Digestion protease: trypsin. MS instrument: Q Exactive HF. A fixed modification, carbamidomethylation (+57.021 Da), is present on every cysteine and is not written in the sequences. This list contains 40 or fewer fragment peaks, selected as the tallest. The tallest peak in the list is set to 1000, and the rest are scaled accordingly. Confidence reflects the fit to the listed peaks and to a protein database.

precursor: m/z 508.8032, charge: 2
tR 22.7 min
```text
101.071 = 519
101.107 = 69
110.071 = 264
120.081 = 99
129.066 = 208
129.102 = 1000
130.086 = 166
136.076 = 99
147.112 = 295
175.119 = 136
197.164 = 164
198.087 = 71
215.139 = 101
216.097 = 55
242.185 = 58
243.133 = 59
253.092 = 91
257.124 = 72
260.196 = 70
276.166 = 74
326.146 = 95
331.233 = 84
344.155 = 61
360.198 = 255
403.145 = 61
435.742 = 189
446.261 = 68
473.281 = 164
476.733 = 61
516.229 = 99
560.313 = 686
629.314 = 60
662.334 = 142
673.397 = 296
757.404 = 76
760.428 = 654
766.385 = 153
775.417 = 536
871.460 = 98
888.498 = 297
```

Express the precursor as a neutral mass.
1015.592 Da, from (m/z − 1.00728) × 2.

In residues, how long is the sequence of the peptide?
Residues: 9.

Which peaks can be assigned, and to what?
y1-H2O (129.10), y7 (775.42), y8 (888.50), y1 (147.11), y1-NH3 (130.09), y6 (662.33), y3 (331.23), b7 (757.40), y2 (260.20), a1 (101.11), y4 (446.26), int TDDA (403.15), b2 (242.19)

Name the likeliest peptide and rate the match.
1) KILTDDALK | firm, 99%
Further peaks fit a co-eluting peptide: GAQSLSLGQR (2+), giving b2 (129.07), y1 (175.12), b3 (257.12), b4 (344.16), y3 (360.20), y4 (473.28), y5 (560.31), y6 (673.40), y7 (760.43)